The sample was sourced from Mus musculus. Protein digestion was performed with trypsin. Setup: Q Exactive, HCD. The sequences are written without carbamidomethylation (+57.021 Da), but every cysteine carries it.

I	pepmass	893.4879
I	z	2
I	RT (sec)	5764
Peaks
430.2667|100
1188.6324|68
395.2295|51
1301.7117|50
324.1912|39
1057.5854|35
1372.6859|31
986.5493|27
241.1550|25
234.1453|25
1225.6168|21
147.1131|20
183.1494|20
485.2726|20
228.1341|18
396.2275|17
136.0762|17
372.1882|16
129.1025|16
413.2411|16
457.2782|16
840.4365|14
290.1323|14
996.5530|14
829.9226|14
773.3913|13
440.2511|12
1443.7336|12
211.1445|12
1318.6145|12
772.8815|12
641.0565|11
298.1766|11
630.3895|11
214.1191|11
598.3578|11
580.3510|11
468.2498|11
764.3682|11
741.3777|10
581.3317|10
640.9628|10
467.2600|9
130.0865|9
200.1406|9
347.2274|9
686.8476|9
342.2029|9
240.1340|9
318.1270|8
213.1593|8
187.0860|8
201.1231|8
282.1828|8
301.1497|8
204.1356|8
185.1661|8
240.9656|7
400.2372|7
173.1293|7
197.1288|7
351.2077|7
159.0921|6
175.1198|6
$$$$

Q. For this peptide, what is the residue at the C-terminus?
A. The residue is lysine (K).

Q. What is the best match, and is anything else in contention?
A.
* ASVNLLMANLESLPVSK | very likely

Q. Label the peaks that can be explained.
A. 430.2667 y4, 1188.6324 y11, 1301.7117 y12, 1057.5854 y10, 986.5493 y9, 234.1453 y2, 1225.6168 b12-H2O, 147.1131 y1, 183.1494 int. LP-CO, 485.2726 b5, 228.1341 int. NL, 372.1882 b4, 129.1025 y1-H2O, 413.2411 y4-NH3, 457.2782 a5, 211.1445 int. LP, 298.1766 int. SLP, 630.3895 y6, 214.1191 int. VN, 598.3578 b6, 580.3510 b6-H2O, 468.2498 b5-NH3, 581.3317 b6-NH3, 467.2600 b5-H2O, 130.0865 y1-NH3, 200.1406 int. NL-CO, 240.1340 b3-H2O, 201.1231 int. SL, 301.1497 int. SVN, 173.1293 int. SL-CO, 197.1288 int. PV

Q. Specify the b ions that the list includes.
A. b4, b5 and b6.

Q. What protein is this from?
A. Calcium-dependent secretion activator 2 (Cadps2, Q8BYR5), residues 314 to 330.

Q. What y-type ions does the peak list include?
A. y1, y2, y4, y6, y9, y10, y11 and y12.

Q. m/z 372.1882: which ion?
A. That peak, m/z 372.1882, is b4: the first 4 residues (ASVN), charge 1+.